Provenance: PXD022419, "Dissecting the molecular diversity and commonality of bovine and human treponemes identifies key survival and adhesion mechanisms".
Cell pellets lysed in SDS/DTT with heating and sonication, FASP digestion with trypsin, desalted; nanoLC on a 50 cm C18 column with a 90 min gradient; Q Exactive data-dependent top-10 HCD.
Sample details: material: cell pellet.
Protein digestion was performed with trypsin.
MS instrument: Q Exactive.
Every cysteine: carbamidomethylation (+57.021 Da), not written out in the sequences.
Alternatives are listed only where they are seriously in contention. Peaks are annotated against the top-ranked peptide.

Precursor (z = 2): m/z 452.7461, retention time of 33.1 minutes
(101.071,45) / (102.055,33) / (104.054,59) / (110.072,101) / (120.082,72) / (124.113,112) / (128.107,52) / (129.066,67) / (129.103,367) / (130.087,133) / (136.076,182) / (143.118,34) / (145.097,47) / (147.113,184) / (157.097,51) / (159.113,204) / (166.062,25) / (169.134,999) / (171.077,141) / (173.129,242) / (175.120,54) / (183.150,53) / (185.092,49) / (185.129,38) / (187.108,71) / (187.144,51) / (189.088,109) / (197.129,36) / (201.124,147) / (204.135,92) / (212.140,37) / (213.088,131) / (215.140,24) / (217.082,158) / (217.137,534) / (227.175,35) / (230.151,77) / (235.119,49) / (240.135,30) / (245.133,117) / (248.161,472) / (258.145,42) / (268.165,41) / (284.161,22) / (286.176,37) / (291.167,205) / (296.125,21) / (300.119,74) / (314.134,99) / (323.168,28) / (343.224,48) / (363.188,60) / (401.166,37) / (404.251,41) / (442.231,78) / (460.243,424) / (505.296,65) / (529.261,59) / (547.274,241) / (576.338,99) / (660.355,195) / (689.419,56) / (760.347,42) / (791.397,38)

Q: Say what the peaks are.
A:
y1 147.11
y2 248.16
y3 363.19
y4 460.24
y5 547.27
y6 660.36
y7 791.40
b2 245.13
y1-H2O 129.10
y1-NH3 130.09
y2-H2O 230.15
y4-H2O 442.23
y5-H2O 529.26
a2 217.14
internal PDT-H2O 296.13
internal SPD 300.12
internal PDT 314.13
internal SPDT 401.17
imm(M) 104.05

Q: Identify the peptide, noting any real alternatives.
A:
* LMISPDTK [very high]
Probably mixed in: TDLATLSGK (2+, m/z 453.25): y2 204.14, b2 217.08, y3 291.17, y4 404.25, y5 505.30, y6 576.34, y7 689.42